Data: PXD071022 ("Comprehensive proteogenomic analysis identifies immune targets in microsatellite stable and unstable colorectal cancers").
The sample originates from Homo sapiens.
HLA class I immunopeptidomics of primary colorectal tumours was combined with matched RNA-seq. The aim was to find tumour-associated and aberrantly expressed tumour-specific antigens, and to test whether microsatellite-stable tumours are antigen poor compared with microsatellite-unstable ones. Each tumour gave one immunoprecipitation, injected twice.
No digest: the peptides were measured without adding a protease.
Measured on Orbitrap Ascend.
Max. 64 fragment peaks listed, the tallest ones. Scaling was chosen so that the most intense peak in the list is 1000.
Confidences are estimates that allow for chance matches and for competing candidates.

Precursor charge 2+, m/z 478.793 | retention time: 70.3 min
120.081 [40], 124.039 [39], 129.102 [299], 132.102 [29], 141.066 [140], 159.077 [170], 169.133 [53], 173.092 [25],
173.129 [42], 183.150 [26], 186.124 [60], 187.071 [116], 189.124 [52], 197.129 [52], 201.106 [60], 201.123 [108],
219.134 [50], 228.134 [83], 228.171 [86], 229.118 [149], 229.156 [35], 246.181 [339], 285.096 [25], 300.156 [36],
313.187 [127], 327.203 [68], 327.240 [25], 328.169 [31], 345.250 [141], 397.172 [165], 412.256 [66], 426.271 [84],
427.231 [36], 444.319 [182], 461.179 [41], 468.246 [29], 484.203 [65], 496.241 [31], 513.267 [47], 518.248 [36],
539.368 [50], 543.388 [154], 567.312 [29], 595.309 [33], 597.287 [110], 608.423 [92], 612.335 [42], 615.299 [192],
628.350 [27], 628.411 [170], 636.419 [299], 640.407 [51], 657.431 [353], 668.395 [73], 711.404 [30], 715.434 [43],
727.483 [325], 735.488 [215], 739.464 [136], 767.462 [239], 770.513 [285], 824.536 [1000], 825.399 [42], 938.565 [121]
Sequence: GEINVVVKV, 0.99
Mods: none
Elemental formula: C43H77N11O13
Theoretical neutral mass: 955.5702 Da
Cleavages seen: 6 of 8
Order not shown by the fragments: G1-E2, K8-V9
Fragment matches: a(2) = 159.08, b(2) = 187.07, y(2)-H2O = 228.17, y(2)-NH3 = 229.16, y(2) = 246.18, b(3) = 300.16, NVV internal = 313.19, INV internal = 327.20, y(3)-H2O = 327.24, y(3) = 345.25, b(4)-NH3 = 397.17, NVVV internal = 412.26, INVV internal = 426.27, y(4) = 444.32, b(5)-NH3 = 496.24, b(5) = 513.27, y(5) = 543.39, b(6)-NH3 = 595.31, b(6) = 612.34, y(6)-NH3 = 640.41, y(6) = 657.43, b(7) = 711.40, y(7) = 770.51